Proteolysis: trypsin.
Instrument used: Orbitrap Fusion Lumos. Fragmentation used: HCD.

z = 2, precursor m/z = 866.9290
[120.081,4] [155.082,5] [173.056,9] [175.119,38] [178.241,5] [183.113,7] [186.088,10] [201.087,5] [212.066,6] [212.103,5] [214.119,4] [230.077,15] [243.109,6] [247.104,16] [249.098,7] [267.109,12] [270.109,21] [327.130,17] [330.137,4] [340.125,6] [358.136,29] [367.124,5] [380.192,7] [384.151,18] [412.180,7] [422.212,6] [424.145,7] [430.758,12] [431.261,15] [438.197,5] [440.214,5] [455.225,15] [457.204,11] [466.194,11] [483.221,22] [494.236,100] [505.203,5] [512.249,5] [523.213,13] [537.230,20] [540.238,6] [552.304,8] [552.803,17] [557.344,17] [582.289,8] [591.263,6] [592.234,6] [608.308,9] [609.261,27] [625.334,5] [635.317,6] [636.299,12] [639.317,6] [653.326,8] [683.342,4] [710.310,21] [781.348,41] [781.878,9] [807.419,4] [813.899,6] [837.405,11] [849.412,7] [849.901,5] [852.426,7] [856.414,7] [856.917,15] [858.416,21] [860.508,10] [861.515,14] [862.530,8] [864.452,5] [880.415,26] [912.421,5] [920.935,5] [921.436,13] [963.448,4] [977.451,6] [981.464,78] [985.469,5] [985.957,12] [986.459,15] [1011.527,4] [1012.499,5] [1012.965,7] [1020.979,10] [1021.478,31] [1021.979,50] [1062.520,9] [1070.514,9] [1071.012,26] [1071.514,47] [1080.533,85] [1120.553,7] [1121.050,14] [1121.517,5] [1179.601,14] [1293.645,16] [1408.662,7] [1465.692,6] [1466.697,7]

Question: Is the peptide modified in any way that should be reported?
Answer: None.

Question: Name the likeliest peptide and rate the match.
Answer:
1. LGPGDNVVTVATDGFDR, near certain

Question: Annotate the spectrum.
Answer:
  175.119 y1
  494.236 y4
  609.261 y5
  710.310 y6
  781.348 y7
  880.415 y8
  981.464 y9
  1080.533 y10
  1179.601 y11
  1293.645 y12
  1408.662 y13
  1465.692 y14
  781.878 y15++
  440.214 b5
  653.326 b7
  592.234 y5-NH3
  963.448 y9-H2O
  1062.520 y10-H2O
  537.230 b6-NH3
  635.317 b7-H2O
  636.299 b7-NH3
  625.334 a7
  858.416 prec-NH3++
  155.082 internal GP
  212.103 internal GPG
  214.119 internal NV
  270.109 internal PGD
  327.130 internal GPGD
  384.151 internal PGDN
  483.221 internal PGDNV
  582.289 internal PGDNVV
  120.081 immonium F
  1466.697 y14 isotope
Another precursor seems to contribute: DGGQVVAEESFNSGDQDFRPALTR/3 at m/z 865.74, with b2 173.056, b3 230.077, b4 358.136, b5 457.204, y5 557.344, y7 860.508